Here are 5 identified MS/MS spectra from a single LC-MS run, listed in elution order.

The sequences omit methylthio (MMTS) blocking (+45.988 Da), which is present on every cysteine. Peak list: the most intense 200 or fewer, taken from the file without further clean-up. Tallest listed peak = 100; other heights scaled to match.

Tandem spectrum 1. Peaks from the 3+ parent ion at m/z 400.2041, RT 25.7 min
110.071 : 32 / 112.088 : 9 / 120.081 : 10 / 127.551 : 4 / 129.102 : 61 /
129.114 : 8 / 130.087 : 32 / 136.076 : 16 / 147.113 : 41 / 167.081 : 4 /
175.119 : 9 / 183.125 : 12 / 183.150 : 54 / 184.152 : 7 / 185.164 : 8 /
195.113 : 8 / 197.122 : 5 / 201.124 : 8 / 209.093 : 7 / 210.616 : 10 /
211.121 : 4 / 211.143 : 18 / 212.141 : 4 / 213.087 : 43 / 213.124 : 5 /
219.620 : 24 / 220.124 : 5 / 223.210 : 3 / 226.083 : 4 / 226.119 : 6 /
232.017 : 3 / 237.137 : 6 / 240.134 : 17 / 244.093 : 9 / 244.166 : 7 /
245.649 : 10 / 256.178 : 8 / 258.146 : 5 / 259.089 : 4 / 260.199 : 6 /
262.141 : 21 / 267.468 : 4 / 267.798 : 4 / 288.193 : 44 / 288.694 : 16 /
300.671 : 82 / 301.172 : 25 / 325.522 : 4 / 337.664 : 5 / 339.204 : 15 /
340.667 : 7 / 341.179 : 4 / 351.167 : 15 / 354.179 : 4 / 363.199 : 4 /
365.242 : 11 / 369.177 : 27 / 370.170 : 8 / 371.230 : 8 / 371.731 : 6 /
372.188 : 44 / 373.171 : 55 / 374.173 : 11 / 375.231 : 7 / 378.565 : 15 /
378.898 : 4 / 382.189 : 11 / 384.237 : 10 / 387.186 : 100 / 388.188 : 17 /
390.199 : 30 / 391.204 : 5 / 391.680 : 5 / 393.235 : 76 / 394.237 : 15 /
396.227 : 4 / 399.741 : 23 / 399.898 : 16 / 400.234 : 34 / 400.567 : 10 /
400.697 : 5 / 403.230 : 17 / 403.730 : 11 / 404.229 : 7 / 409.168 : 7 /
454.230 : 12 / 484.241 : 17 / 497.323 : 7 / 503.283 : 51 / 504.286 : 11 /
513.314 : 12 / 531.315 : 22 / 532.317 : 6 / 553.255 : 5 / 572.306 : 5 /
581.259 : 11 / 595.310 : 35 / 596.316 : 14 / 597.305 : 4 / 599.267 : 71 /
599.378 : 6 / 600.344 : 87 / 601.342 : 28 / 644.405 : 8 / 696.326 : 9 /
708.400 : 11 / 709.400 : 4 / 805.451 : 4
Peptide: KEEPDPLQDK
Probability correct: 0.99
Calculated monoisotopic mass: 1197.5877 Da
Ion assignments: y1-H2O = 129.102, y1-NH3 = 130.087, y1 = 147.113, internal PL-CO = 183.150, internal PL-CO iso1 = 184.152, internal PL = 211.143, internal PD = 213.087, b2-H2O = 240.134, internal QD = 244.093, b2 = 258.146, y2 = 262.141, y5(2+) = 300.671, y5(2+) iso1 = 301.172, internal PLQ = 339.204, b3-H2O = 369.177, y3-H2O = 372.188, y3-NH3 = 373.171, y3-NH3 iso1 = 374.173, b3 = 387.186, b3 iso1 = 388.188, y3 = 390.199, y3 iso1 = 391.204, internal DPLQ = 454.230, b4 = 484.241, y4 = 503.283, y4 iso1 = 504.286, b5-H2O = 581.259, b5 = 599.267, y5 = 600.344, b6 = 696.326
Looks chimeric with: RVHPISTM(ox)IK [z=3] - b2 = 256.178, y2 = 260.199, b3 = 393.235, y5 = 595.310, y6 = 708.400, y7 = 805.451

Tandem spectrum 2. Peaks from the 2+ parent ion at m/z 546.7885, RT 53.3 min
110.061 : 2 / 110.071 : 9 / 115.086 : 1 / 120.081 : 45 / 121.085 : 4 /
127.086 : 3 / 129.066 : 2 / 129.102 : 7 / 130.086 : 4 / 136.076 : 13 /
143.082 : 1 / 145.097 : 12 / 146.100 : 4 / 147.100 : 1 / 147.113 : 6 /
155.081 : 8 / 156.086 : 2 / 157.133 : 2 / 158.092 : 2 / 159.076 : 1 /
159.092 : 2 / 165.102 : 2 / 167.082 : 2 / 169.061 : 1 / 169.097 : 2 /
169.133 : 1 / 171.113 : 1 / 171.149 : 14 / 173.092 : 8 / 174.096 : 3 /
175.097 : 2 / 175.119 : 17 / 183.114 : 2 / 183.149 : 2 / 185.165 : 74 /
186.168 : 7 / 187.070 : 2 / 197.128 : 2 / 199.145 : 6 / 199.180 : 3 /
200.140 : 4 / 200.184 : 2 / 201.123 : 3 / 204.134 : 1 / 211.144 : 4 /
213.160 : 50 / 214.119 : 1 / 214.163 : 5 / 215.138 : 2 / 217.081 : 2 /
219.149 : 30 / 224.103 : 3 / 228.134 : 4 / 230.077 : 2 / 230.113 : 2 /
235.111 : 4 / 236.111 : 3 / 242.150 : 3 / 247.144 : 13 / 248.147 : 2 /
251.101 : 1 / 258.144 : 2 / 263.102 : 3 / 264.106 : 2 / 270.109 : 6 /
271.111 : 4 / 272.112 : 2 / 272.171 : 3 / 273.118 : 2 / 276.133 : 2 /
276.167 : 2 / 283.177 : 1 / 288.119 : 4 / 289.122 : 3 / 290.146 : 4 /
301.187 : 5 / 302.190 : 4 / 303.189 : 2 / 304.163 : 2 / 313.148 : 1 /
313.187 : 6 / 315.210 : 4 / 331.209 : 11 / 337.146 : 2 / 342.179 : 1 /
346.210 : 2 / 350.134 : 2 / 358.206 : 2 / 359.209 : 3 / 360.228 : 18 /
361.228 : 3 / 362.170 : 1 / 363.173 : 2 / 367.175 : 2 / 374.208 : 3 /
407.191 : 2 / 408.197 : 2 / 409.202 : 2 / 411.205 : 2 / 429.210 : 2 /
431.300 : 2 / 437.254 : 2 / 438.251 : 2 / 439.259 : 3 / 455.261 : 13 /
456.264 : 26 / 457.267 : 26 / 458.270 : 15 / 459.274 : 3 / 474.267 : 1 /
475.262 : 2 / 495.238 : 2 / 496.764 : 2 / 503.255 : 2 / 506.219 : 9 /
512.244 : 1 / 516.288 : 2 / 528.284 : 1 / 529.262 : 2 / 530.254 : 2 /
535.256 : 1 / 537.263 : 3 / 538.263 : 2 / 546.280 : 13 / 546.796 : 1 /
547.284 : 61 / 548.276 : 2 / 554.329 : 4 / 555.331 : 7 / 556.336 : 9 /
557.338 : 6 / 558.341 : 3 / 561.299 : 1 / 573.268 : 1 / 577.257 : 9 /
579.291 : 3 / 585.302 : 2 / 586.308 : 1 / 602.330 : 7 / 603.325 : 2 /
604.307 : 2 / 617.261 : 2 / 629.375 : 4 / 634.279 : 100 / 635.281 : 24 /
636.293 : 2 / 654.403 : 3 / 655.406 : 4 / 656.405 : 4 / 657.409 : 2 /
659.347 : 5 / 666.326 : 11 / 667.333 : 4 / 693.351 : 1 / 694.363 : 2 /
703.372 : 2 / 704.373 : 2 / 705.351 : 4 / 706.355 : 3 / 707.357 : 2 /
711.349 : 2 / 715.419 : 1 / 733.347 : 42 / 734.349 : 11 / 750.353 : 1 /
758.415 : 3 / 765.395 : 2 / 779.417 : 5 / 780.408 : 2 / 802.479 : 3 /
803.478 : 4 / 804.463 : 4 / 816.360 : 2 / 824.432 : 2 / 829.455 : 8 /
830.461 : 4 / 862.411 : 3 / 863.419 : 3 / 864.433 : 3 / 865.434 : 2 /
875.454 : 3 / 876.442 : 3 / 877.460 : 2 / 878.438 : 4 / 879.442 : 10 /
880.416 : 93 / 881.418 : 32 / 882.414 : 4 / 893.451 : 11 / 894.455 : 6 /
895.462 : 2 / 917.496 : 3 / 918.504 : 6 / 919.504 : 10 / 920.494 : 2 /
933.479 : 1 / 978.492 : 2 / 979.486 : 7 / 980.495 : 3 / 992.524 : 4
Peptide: LVFVGASEDR
Probability correct: 0.99
Calculated monoisotopic mass: 1091.5611 Da
Ion assignments: F immonium = 120.081, F immonium iso1 = 121.085, internal GA = 129.066, y1-NH3 = 158.092, internal AS = 159.076, y1 = 175.119, a2 = 185.165, a2 iso1 = 186.168, b2 = 213.160, b2 iso1 = 214.163, internal SE = 217.081, internal VF-CO = 219.149, internal VGA = 228.134, internal VF = 247.144, internal VF iso1 = 248.147, internal ASE-H2O = 270.109, internal ASE = 288.119, y2 = 290.146, internal FVG = 304.163, b3 = 360.228, b3 iso1 = 361.228, y7(2+) = 367.175, y4 = 506.219, y5 = 577.257, y6 = 634.279, y6 iso1 = 635.281, y7 = 733.347, y7 iso1 = 734.349, y8-H2O = 862.411, y8-H2O iso1 = 863.419, y8 = 880.416, y8 iso1 = 881.418, y8 iso2 = 882.414, y9 = 979.486, y9 iso1 = 980.495
Looks chimeric with: EGYLQIGATTQQAQK [z=3] - y1 = 147.113, b2 = 187.070, y3 = 346.210, b3 = 350.134, y4 = 474.267, y5 = 602.330, y6 = 703.372, y8 = 875.454

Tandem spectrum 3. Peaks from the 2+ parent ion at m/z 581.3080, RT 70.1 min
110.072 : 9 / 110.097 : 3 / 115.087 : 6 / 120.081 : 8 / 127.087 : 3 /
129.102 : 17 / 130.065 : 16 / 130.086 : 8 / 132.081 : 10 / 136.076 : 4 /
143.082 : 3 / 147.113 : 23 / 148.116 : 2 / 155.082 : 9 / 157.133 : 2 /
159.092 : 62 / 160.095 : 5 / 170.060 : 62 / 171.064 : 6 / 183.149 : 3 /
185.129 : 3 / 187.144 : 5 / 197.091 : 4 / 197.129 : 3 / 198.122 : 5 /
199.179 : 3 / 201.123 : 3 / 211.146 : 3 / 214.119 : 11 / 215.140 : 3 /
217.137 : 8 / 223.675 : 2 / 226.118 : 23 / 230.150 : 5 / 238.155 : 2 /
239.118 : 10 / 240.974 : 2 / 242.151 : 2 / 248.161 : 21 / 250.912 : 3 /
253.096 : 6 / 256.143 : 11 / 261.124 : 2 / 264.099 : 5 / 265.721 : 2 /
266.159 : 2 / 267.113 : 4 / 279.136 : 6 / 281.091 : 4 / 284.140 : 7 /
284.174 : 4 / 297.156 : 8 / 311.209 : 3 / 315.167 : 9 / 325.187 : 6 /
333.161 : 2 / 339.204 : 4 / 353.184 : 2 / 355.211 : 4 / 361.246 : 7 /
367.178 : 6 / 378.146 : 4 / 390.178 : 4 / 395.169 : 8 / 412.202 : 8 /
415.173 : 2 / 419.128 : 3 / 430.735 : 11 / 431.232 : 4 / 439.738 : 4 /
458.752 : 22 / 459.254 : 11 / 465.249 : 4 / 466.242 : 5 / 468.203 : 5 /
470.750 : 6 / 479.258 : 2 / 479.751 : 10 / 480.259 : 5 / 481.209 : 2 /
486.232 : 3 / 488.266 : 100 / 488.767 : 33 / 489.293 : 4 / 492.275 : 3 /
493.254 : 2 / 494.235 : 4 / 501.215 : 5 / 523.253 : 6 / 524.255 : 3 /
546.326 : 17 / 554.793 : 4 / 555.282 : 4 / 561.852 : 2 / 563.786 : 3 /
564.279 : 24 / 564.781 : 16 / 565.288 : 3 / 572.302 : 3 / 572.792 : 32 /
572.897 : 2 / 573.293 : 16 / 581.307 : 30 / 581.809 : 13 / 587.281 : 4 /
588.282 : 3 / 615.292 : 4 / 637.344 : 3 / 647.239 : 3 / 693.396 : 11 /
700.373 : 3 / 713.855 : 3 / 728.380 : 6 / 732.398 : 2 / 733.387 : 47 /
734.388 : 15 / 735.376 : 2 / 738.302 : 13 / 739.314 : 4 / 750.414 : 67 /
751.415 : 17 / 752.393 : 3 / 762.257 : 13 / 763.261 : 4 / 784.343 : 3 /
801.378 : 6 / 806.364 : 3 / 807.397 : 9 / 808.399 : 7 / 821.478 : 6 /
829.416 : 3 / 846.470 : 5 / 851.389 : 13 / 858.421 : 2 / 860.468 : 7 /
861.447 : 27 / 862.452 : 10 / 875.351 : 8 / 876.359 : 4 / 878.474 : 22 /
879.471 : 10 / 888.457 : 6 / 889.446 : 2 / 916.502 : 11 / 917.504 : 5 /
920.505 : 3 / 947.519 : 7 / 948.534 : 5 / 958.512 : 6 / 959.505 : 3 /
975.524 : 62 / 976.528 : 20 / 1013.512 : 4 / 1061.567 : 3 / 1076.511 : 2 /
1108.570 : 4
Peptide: WPQGFGQLTK
Probability correct: 0.99
Calculated monoisotopic mass: 1160.5978 Da
Ion assignments: F immonium = 120.081, y1-H2O = 129.102, y1-NH3 = 130.086, y1 = 147.113, y1 iso1 = 148.116, W immonium = 159.092, W immonium iso1 = 160.095, internal LT-CO = 187.144, internal LT-H2O = 197.129, internal PQ-CO = 198.122, internal LT = 215.140, internal PQ = 226.118, y2-H2O = 230.150, internal QL = 242.151, y2 = 248.161, a2 = 256.143, b2 = 284.140, y3 = 361.246, internal QGFG = 390.178, b3-NH3 = 395.169, b3 = 412.202, y8-H2O(2+) = 430.735, y8(2+) = 439.738, y9-H2O(2+) = 479.258, y9-NH3(2+) = 479.751, y9(2+) = 488.266, y9(2+) iso1 = 488.767, y5 = 546.326, parent-H2O(2+) = 572.302, parent-NH3(2+) = 572.792, parent-NH3(2+) iso1 = 573.293, parent(2+) = 581.307, parent(2+) iso1 = 581.809, internal PQGFGQ = 615.292, y6 = 693.396, y7-H2O = 732.398, y7-NH3 = 733.387, y7-NH3 iso1 = 734.388, y7 = 750.414, y7 iso1 = 751.415, b7-NH3 = 784.343, b7 = 801.378, y8-H2O = 860.468, y8-NH3 = 861.447, y8-NH3 iso1 = 862.452, y8 = 878.474, y8 iso1 = 879.471, y9-NH3 = 958.512, y9 = 975.524, y9 iso1 = 976.528

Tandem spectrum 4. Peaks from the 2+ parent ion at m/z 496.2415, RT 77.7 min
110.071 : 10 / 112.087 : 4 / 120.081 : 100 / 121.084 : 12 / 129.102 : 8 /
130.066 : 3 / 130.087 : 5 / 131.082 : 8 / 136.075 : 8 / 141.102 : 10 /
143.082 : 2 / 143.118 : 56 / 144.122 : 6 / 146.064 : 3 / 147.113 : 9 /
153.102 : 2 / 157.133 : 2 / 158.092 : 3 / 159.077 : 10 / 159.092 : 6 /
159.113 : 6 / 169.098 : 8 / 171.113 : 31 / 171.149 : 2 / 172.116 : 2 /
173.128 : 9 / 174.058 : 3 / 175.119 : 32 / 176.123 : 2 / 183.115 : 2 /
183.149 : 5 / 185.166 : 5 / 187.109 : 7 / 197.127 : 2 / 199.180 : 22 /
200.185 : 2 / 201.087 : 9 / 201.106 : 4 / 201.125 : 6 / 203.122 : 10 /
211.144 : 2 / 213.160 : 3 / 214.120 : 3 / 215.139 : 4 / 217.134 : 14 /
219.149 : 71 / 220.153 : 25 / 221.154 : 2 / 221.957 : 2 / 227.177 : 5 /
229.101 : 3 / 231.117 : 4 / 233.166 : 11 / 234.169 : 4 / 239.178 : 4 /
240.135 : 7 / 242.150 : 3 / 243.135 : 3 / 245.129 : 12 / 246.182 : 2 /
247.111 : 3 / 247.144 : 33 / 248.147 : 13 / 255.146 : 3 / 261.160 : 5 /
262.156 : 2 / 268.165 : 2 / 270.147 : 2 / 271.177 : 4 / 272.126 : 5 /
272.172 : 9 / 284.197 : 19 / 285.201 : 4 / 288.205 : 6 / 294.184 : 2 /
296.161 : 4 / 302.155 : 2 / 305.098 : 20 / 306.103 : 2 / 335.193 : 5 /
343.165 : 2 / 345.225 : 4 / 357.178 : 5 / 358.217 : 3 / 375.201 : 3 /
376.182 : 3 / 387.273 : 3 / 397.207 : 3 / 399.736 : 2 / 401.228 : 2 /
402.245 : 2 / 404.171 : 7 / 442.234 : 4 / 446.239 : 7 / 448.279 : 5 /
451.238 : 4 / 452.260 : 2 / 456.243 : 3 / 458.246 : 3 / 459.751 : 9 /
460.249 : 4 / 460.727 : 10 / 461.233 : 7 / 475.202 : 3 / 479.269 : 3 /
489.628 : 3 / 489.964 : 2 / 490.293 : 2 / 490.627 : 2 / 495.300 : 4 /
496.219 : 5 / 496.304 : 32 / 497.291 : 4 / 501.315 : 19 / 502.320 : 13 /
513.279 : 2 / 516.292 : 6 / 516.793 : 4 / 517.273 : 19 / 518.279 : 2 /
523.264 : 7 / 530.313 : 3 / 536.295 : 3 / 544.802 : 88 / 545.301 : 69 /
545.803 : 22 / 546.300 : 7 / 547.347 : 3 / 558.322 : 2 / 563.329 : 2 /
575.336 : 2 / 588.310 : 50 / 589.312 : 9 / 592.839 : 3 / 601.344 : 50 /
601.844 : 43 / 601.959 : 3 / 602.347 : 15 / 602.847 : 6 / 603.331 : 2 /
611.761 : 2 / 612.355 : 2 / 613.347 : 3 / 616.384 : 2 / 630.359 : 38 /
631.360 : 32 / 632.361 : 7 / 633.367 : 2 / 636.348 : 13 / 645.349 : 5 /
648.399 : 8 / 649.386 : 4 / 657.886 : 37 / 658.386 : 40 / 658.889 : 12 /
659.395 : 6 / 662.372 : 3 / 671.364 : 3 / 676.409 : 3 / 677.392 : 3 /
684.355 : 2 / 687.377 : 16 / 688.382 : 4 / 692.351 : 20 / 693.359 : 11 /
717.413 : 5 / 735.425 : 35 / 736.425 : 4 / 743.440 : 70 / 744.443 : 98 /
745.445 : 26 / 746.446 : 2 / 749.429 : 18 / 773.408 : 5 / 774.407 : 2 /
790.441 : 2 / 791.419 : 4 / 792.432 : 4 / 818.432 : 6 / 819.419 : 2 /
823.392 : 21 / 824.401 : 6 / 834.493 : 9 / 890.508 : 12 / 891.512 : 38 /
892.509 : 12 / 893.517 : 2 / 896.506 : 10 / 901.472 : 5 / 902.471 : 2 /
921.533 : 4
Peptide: (ac)-MMVAAAAER
Probability correct: 0.90
Calculated monoisotopic mass: 990.4627 Da
Ion assignments: R-NH3 immonium = 112.087, a1 = 146.064, y1-NH3 = 158.092, b1 = 174.058, y1 = 175.119, y1 iso1 = 176.123, b2 = 305.098, b2 iso1 = 306.103, y7-H2O(2+) = 335.193, y3 = 375.201, b3 = 404.171, y4 = 446.239, b4 = 475.202, y5 = 517.273, y5 iso1 = 518.279, y6 = 588.310, y6 iso1 = 589.312, y7 = 687.377, y7 iso1 = 688.382, y8 = 818.432

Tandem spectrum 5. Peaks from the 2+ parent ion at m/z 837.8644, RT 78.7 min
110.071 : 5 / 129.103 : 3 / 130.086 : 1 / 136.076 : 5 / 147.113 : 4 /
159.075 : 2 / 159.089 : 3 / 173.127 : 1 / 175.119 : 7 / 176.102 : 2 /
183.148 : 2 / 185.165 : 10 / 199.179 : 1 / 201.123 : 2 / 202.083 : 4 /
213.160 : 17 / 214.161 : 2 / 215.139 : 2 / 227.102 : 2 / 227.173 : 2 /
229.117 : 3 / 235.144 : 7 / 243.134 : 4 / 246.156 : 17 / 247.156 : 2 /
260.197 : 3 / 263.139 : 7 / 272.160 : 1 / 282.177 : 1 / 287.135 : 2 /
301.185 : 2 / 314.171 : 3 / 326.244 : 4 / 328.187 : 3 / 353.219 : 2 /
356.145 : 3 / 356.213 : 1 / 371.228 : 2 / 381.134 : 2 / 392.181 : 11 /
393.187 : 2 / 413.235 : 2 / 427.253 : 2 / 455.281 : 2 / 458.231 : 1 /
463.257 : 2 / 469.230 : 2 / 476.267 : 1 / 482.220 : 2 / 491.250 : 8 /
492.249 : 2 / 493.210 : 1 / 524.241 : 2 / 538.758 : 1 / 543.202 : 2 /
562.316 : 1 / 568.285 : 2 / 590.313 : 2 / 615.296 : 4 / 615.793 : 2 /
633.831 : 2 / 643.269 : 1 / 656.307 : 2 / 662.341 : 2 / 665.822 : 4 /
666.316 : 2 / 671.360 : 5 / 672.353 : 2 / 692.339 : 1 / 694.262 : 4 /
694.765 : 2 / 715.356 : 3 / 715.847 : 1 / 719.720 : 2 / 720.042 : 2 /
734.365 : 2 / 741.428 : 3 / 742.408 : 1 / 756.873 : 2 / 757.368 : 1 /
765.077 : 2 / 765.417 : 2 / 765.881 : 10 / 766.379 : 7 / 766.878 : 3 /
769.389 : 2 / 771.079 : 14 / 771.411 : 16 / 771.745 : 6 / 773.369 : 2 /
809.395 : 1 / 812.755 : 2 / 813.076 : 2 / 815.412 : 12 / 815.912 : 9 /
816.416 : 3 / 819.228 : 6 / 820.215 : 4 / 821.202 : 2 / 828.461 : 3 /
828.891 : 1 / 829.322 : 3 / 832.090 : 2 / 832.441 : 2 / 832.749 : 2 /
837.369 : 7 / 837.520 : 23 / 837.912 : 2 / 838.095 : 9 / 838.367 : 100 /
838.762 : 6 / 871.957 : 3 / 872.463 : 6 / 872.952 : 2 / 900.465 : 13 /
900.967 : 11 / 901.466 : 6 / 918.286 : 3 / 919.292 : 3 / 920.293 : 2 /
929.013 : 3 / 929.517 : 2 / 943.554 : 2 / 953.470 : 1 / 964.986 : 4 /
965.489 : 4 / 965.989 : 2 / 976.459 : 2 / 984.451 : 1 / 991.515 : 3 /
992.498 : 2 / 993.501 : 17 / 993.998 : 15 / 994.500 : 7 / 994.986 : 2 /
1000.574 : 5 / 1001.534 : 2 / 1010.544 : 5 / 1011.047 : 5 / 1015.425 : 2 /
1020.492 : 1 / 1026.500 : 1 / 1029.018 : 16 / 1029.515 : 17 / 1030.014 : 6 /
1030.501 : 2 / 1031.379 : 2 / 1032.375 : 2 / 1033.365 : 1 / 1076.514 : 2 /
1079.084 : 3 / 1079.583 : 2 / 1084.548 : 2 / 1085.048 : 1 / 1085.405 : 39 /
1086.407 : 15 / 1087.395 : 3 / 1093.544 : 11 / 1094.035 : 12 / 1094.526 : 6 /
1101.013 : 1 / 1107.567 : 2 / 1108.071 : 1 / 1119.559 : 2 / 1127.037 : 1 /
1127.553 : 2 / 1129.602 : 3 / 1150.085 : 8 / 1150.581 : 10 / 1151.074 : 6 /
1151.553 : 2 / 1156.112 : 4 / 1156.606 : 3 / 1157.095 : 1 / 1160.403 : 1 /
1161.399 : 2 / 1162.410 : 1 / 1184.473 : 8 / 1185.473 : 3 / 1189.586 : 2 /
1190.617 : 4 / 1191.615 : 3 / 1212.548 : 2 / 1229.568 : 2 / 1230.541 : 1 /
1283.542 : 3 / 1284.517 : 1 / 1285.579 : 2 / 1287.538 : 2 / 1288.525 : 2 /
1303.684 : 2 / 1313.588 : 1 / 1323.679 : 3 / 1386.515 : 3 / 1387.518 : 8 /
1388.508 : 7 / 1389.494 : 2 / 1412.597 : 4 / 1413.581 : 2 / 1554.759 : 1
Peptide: YVEVVPCSTEEMSR
Probability correct: 0.90
Calculated monoisotopic mass: 1673.7099 Da
Ion assignments: Y immonium = 136.076, y1 = 175.119, a2 = 235.144, b2 = 263.139, internal VEV = 328.187, b3 = 392.181, b3 iso1 = 393.187, internal VEVV = 427.253, a4 = 463.257, b4 = 491.250, b4 iso1 = 492.249, y9(2+) = 543.202, b5 = 590.313, y9 = 1085.405, y9 iso1 = 1086.407, y10 = 1184.473, y10 iso1 = 1185.473, y11 = 1283.542, y12 = 1412.597, b12 = 1413.581

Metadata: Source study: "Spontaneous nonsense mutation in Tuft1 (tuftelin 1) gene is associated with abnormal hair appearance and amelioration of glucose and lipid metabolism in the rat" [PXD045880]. Organism(s): Rattus norvegicus. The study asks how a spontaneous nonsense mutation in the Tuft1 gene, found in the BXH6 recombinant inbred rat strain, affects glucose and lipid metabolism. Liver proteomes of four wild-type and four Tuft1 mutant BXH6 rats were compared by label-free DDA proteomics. Sample details: strain: BXH6 recombinant inbred; material: liver; genotype: wild type. The digest was prepared with trypsin. Instrument and fragmentation method: Orbitrap Exploris 480, HCD.